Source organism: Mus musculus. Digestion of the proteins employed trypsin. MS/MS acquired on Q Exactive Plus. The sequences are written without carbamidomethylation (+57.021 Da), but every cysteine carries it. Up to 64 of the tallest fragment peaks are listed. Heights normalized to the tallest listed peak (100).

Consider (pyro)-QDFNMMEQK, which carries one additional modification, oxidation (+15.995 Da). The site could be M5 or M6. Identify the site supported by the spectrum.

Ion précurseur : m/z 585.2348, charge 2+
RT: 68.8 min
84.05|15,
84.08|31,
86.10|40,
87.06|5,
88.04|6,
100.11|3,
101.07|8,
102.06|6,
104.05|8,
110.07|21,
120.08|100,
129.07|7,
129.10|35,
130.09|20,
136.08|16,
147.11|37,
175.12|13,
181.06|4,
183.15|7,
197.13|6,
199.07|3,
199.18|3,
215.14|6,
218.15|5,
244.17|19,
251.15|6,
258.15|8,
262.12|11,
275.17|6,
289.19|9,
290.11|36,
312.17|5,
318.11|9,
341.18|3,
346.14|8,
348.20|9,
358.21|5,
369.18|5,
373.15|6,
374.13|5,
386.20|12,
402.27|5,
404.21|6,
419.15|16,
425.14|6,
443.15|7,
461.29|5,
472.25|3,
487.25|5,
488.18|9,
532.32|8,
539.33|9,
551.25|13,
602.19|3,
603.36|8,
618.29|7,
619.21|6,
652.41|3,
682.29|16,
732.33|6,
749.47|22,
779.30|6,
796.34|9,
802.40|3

The site is M6, and the peptide is written (pyro)-QDFNMM(ox)EQK. Compatible with y4 at 551.25 and b5 at 619.21: M6. Not compatible: M5.

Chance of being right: 99%
Matched peaks:
147.11  y1
275.17  y2
404.21  y3
551.25  y4
682.29  y5
796.34  y6
374.13  b3
488.18  b4
619.21  b5
129.10  y1-H2O
130.09  y1-NH3
258.15  y2-NH3
386.20  y3-H2O
487.25  y4-CH4SO
618.29  y5-CH4SO
779.30  y6-NH3
602.19  b5-NH3
84.05  a1
199.07  a2
346.14  a3
84.08  imm. K-NH3
87.06  imm. N
88.04  imm. D
101.07  imm. Q
102.06  imm. E
104.05  imm. M
120.08  imm. F